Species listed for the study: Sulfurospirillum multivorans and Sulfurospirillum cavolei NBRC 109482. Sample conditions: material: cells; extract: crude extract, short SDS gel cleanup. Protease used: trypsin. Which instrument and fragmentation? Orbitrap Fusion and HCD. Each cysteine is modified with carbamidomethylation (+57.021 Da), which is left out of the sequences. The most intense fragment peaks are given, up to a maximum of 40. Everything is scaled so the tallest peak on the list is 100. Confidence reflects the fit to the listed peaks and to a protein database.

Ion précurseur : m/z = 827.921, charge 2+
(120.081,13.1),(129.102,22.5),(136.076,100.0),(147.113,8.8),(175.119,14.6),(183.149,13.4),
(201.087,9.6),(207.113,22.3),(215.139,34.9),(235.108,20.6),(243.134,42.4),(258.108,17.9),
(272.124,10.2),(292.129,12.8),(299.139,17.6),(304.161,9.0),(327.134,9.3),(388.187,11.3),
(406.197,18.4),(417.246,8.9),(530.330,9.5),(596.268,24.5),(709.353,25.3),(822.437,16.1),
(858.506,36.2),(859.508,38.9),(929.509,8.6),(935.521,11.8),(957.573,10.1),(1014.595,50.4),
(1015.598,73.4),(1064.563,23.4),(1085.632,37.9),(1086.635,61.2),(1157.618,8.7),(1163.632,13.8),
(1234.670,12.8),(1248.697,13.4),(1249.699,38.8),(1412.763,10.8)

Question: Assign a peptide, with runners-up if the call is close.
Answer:
- YAGEAVELIIGDYNK | 99%

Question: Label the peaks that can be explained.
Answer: 129.10 y1-H2O, 136.08 imm. Y, 147.11 y1, 207.11 a2, 235.11 b2, 258.11 int. AGE, 292.13 b3, 596.27 y5, 709.35 y6, 822.44 y7, 935.52 y8, 1064.56 y9, 1163.63 y10, 1234.67 y11
Probably mixed in: ELYYAGVSQILIER [z=2] - 175.12 y1, 243.13 b2, 304.16 y2, 406.20 b3, 417.25 y3, 530.33 y4, 858.51 y7, 957.57 y8, 1014.60 y9, 1085.63 y10, 1248.70 y11